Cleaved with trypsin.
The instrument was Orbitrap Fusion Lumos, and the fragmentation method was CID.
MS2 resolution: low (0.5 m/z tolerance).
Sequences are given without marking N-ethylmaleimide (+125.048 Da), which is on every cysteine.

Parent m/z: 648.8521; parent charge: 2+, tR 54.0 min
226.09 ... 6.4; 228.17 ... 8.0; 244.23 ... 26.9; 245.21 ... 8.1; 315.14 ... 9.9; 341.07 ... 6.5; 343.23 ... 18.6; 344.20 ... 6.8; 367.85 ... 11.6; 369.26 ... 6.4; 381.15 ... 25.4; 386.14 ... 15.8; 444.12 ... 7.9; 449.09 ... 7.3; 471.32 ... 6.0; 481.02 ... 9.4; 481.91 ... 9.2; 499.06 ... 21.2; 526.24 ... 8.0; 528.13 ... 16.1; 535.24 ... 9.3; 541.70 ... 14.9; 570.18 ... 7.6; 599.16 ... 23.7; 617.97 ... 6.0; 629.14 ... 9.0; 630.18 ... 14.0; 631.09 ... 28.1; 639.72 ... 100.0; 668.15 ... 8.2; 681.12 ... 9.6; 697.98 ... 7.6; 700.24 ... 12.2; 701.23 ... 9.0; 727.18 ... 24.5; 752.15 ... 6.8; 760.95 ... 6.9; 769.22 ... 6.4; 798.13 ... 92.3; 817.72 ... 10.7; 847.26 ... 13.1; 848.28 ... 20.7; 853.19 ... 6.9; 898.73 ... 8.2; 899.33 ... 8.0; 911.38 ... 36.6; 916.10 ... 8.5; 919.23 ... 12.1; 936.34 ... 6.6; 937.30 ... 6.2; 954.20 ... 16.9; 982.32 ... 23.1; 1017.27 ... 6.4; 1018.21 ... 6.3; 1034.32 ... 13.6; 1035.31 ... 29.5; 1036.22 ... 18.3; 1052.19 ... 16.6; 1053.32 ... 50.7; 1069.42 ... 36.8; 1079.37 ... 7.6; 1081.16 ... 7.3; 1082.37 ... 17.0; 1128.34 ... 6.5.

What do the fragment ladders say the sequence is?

Precursor: m/z 648.8521; charge: 2+; neutral mass: 1295.690 Da.

Series: y; read from: C-terminus; start: water plus a proton (19.018):
y ion 381.15: +362.13 = a gap of unknown composition
y ion 528.13: +146.98 = F
y ion 599.16: +71.03 = A
y ion 727.18: +128.02 = K/Q
y ion 798.13: +70.95 = A
y ion 911.38: +113.25 = L/I
y ion 982.32: +70.94 = A
y ion 1069.42: +87.10 = S
MH+ minus the last y ion: 227.28 = maybe A + R, or K/Q + V, or L/I + N; order not shown

From a start of one proton (1.007), the b ions read from the N-terminal end:
b2 228.17: +227.16 = maybe A + R, or K/Q + V, or L/I + N; order not shown
b3 315.14: +86.97 = S
b4 386.14: +71.00 = A
b5 499.06: +112.92 = L/I
b6 570.18: +71.12 = A
b8 769.22: +199.04 = maybe A + K/Q; order not shown
b10 1079.37: +310.15 = maybe F + Y, or M(+15.99) + Y; order not shown
What remains between the final b ion and the whole peptide (MH+, less water)? 199.32 = maybe A + K/Q; order not shown

Across the two ladders, b 1079.37 to the complement of y 381.15: 162.82 = Y

These singly charged ions give only part of the sequence: <227.16>SALA(K/Q)AFY<199.32>. L = Leu or Ile.

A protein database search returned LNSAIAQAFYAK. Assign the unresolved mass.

227.16: LN, 227.127 by calculation
199.32: AK, 199.132 by calculation
The peptide's calculated mass is 1295.687 Da.

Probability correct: 99%
Assigned peaks:
228.17,b2
315.14,b3
381.15,y3
386.14,b4
471.32,a5
481.02,b5-H2O
499.06,b5
528.13,y4
535.24,y10(2+)
570.18,b6
599.16,y5
639.72,precursor-H2O(2+)
681.12,b7-NH3
727.18,y6
752.15,b8-NH3
769.22,b8
798.13,y7
899.33,b9-NH3
911.38,y8
982.32,y9
1069.42,y10
1079.37,b10